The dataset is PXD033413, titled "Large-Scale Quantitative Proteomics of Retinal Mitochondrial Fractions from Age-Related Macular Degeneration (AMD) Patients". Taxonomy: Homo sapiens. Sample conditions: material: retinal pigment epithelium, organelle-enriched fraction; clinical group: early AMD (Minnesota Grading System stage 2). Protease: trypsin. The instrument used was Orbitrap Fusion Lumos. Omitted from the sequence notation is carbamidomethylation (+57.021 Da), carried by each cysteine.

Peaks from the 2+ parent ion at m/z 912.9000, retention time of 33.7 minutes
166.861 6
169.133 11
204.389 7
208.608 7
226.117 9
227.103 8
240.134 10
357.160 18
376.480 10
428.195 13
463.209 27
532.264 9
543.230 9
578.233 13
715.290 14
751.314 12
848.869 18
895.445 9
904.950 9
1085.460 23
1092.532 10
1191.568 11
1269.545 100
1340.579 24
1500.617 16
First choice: GAPVCAPSPCLHDGACR, probability 99%
Precursor error: -0.6 ppm
Share of listed intensity explained: 71%
From protein: Protein crumbs homolog 2 (CRB2, Q5IJ48)
Residues: 1056-1072
Organism: Homo sapiens
Peak assignments:
  463.209 y(4)+
  578.233 y(5)+
  715.290 y(6)+
  1085.460 y(9)+
  543.230 y(9)++
  1269.545 y(11)+
  1340.579 y(12)+
  1500.617 y(13)+
  848.869 y(15)++
  226.117 b(3)+
  357.160 internal PVC
  428.195 internal APVC